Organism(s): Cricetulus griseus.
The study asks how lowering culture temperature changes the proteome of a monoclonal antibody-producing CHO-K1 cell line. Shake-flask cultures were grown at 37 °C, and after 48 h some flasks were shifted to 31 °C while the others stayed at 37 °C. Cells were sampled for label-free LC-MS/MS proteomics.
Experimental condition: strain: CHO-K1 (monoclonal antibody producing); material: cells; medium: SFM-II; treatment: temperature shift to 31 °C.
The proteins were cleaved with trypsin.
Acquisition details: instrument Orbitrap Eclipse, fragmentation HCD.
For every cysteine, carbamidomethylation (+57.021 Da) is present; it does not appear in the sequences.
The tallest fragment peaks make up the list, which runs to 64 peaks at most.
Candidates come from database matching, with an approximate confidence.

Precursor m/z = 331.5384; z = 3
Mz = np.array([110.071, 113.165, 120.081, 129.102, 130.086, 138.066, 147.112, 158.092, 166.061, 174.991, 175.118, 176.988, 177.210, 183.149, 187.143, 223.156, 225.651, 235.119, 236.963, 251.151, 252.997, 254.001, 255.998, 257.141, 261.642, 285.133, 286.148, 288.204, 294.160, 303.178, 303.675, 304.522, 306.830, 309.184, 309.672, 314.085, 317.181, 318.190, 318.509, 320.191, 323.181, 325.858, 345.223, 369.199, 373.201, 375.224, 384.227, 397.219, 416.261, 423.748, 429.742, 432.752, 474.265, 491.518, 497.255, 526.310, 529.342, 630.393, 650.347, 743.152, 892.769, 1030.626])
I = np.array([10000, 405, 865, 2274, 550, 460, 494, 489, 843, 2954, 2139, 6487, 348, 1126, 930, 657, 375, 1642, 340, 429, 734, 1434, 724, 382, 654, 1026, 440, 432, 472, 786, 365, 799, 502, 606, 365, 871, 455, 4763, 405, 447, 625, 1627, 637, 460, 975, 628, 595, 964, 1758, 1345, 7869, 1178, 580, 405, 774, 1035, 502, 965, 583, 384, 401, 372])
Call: KPHTLLQR
P(correct): 0.99
Calculated monoisotopic mass: 991.5927 Da
Share of listed intensity explained: 30%
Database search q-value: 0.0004
Precursor neutral mass: 991.593 Da
Stretches of unproven order: none
Assigned peaks: imm H (110.07), y1-NH3 (158.09), y1 (175.12), y2-NH3 (286.15), y2 (303.18), prec-NH3³⁺ (325.86), y6-H2O²⁺ (375.22), y6²⁺ (384.23), y3 (416.26), y7-H2O²⁺ (423.75), y7²⁺ (432.75), y4 (529.34), y5 (630.39)